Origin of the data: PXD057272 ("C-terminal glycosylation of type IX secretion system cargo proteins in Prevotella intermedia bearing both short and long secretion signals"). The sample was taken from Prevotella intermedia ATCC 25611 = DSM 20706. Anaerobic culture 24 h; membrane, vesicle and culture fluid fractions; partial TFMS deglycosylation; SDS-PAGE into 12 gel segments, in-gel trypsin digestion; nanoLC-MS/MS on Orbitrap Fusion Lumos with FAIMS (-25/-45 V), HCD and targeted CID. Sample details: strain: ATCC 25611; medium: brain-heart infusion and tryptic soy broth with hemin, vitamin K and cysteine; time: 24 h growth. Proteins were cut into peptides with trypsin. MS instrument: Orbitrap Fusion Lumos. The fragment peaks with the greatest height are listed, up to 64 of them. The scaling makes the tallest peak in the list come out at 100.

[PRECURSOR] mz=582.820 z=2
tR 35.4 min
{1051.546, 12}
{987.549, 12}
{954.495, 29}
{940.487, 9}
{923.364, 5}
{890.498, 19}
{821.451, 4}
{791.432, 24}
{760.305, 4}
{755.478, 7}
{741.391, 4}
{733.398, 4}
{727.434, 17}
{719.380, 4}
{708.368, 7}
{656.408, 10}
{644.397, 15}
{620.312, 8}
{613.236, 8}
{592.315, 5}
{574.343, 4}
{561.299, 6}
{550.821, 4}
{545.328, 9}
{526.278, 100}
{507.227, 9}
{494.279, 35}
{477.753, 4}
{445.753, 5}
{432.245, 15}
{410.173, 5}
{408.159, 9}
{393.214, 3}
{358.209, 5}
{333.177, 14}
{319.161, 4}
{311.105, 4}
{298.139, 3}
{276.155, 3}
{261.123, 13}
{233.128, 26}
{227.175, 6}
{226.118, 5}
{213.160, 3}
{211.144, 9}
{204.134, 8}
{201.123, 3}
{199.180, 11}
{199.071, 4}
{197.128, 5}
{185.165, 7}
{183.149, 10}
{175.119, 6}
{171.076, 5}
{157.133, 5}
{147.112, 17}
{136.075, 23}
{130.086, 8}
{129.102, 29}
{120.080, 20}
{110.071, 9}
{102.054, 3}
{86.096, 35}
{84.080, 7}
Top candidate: IPYM[+15.9949]VIVGEK
Probability correct: 0.99
Mods: oxidation on M4
Formula: C54H89N11O15S
Calculated monoisotopic mass: 1163.6260 Da
Share of listed intensity explained: 76%
Cleavages seen: 9 of 9
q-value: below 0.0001
Species: Prevotella intermedia
Neutral mass: 1163.625 Da
Assignments: y1 +K 147.112, y2 +E 276.155, y3 +G 333.177, y4 +V 432.245, y5 +I 545.328, y6 +V 644.397, y7 +M[+15.9949] 791.432, y8 +Y 954.495, y8^2 477.753, y9 +P 1051.546, y9^2 526.278, b2 +IP 211.144, b5 +YM[+15.9949]V 620.312, b6 +I 733.398, y1-18 129.102, y1-17 130.086, y7-64 727.434, y8-64 890.498, y8-64^2 445.753, y9-64 987.549, y9-64^2 494.279, a2 183.149, a5 592.315, precursor-64^2 550.821, int. VI-28 185.165, int. VI 213.160, int. PY-28 233.128, int. PY 261.123, int. YM[+15.9949] 311.105, int. PYM[+15.9949] 408.159, int. YM[+15.9949]V 410.173, int. PYM[+15.9949]V 507.227, int. PYM[+15.9949]VIV 719.380, Imm-K-17 84.080, Imm-L/I 86.096, Imm-E 102.054, Imm-Y 136.075